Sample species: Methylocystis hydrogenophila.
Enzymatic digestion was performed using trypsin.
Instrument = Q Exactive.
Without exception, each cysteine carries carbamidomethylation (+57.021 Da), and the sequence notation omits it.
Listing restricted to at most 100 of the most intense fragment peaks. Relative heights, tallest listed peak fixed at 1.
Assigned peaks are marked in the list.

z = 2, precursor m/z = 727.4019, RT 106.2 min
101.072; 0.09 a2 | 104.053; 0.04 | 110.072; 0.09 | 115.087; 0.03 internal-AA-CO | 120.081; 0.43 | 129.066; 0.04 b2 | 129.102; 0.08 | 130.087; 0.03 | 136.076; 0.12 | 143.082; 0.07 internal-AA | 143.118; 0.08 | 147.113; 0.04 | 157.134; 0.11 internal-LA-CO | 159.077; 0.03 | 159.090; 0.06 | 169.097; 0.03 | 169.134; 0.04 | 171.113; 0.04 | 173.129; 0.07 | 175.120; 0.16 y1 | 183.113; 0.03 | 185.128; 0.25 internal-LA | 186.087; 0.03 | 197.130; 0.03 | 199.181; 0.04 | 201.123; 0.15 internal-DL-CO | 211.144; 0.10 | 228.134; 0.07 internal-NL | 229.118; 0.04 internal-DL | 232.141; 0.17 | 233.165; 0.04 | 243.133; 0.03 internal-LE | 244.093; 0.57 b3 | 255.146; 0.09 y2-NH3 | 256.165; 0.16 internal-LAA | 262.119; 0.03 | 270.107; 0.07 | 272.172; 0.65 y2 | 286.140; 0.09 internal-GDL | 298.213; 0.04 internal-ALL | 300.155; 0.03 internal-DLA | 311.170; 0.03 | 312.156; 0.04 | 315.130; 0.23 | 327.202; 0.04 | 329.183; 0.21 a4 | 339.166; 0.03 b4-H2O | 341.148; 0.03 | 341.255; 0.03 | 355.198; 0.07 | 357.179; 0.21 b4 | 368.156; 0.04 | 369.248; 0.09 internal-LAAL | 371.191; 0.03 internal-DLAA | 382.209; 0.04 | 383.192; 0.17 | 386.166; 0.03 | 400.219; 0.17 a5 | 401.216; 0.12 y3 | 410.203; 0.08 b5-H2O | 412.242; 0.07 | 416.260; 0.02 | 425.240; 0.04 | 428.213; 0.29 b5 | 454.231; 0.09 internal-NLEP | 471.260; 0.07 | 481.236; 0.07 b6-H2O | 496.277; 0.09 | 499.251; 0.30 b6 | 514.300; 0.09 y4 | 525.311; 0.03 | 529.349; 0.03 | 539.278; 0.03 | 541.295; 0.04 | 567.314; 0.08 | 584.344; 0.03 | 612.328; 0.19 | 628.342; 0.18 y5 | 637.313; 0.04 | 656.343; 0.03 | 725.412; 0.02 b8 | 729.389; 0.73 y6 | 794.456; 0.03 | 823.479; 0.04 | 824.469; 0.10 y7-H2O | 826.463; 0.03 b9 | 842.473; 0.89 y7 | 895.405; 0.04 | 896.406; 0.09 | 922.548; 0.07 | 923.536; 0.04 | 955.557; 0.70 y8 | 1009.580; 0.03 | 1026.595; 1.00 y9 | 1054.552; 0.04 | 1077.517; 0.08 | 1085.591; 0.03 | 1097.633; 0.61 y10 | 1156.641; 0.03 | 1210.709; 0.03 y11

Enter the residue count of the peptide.
Residues: 14.

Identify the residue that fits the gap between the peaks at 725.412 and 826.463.
Delta = 101.051; match: threonine (T) (residue mass 101.048).

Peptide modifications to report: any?
Nope.

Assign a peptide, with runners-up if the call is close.
AGDLAALLTNLEPR
Estimated confidence: 0.99

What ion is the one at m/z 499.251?
For m/z 499.251, the assignment is b6: the first 6 residues (AGDLAA), charge 1+.

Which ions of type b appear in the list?
b2, b3, b4, b5, b6, b8 and b9.